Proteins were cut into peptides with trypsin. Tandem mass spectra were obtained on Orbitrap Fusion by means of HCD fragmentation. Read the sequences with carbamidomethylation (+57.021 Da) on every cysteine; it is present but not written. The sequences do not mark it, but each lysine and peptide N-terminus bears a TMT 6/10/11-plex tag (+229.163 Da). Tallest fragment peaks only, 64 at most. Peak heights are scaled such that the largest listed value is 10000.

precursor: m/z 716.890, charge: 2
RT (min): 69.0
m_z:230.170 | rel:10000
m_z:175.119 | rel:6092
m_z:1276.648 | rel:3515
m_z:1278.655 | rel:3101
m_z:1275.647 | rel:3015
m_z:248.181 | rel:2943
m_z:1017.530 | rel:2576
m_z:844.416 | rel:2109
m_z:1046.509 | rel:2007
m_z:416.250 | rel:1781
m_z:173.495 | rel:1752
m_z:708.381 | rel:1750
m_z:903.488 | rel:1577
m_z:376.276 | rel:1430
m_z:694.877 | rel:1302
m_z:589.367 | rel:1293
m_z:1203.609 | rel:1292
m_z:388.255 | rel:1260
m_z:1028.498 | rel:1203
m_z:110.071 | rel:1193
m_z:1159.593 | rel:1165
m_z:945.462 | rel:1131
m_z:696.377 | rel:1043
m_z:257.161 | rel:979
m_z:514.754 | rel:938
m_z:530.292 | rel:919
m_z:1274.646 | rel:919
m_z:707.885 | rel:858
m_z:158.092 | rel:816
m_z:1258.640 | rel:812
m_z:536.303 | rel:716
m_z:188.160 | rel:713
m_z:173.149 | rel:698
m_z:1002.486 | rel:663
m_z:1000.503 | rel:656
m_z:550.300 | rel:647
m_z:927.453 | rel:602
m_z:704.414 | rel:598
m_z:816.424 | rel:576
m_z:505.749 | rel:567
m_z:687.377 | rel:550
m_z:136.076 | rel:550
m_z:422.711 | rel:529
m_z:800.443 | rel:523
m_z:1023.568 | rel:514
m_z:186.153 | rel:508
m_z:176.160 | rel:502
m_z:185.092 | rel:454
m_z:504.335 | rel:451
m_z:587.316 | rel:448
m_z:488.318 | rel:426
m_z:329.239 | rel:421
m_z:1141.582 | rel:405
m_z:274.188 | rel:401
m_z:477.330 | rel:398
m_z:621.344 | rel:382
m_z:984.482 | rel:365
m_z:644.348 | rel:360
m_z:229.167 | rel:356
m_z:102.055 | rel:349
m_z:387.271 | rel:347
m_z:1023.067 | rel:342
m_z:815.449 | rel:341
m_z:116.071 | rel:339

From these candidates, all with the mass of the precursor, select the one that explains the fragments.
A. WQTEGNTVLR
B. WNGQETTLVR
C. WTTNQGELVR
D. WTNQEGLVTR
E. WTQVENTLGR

B fits best. How many b and y ions match? 8 for A, 14 for B, 9 for C, 6 for D and 4 for E.

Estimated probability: 0.99
Explained peaks: 175.12 (y1 +R), 274.19 (y2 +V), 387.27 (y3 +L), 488.32 (y4 +T), 589.37 (y5 +T), 903.49 (y8 +GQE), 1017.53 (y9 +N), 416.25 (b1 +W), 530.29 (b2 +N), 587.32 (b3 +G), 844.42 (b5 +QE), 945.46 (b6 +T), 1046.51 (b7 +T), 1159.59 (b8 +L), 158.09 (y1-NH3), 257.16 (y2-NH3), 1000.50 (y9-NH3), 927.45 (b6-H2O), 1028.50 (b7-H2O), 1141.58 (b8-H2O), 388.26 (a1), 816.42 (a5), 707.89 (p-H2O^2), 708.38 (p-NH3^2), 102.06 (E immonium), 230.17 (tag ion)